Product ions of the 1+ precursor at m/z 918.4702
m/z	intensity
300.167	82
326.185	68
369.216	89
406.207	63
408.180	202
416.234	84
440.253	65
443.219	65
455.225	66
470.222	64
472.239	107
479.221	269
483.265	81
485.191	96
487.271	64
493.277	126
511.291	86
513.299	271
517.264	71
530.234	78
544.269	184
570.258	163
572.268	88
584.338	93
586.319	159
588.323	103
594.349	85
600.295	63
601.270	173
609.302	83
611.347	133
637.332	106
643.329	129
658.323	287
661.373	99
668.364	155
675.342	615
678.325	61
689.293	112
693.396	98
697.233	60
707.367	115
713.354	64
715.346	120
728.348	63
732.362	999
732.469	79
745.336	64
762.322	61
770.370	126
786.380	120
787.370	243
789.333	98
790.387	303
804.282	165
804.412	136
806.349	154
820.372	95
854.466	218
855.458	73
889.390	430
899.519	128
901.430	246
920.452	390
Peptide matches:
1. SPALAAM[+15.9949]EL | likely
2. SVGPVAM[+15.9949]EL | unlikely
The evidence is split between these peptides.
Neutral mass: 917.463 Da
What each peak is under the best match:
ion	m/z
y3	408.180
y4	479.221
b4	369.216
b5	440.253
b6	511.291
b7	658.323
b8	787.370
b6-H2O	493.277
parent-CH4SO	854.466
parent-NH3	901.430
parent-CH4SO M+1	855.458

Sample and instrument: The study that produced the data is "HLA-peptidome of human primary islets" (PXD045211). Sample: Homo sapiens. Conditions of this sample: material: pancreatic islets; clinical group: non-diabetic donor; treatment: none (untreated); extract: HLA class I-bound peptides (W6/32 immunoprecipitation). Undigested sample; no protease applied. Analysis was carried out on timsTOF SCP.